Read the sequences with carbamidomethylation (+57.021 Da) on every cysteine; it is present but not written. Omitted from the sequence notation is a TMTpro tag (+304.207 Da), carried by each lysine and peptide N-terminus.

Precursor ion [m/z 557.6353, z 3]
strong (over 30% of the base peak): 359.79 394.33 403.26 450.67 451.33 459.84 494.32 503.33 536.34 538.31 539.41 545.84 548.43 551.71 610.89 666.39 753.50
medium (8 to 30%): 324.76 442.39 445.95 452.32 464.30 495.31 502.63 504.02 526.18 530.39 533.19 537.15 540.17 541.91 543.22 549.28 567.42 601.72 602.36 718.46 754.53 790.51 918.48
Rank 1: HM(+15.99)ESLSQSK (near certain)
Mass error: -6.8 ppm | Explained intensity: 54% | Protein: Enhancer of mRNA-decapping protein 3 (EDC3, Q96F86) | Residues: 145-153 | Observed mass: 1669.884 Da | Residues whose order the peaks leave open: none
Identified fragments:
451.33  y1
538.31  y2
666.39  y3
753.50  y4
541.91  y7(2+)
442.39  b1
718.46  b3
359.79  b3(2+)
403.26  b4(2+)
918.48  b5
459.84  b5(2+)
503.33  b6(2+)
567.42  b7(2+)
610.89  b8(2+)
551.71  parent-18(3+)
452.32  y1 isotope
539.41  y2 isotope
754.53  y4 isotope

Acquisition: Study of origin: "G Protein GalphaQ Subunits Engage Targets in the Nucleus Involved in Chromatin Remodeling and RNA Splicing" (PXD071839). The sample was obtained from Homo sapiens. Recorded for this sample: strain: HEK293A; material: cells; extract: streptavidin pulldown of biotinylated proteins; multiplexed conditions: Galphaq(Q209L)-TurboID, Galphaq(wild type)-TurboID, TurboID-CaaX control. The peptides come from proteins digested with trypsin. The spectra come from Orbitrap Fusion, and fragmentation was by CID. Fragment masses are of low resolution, good to about 0.5 m/z.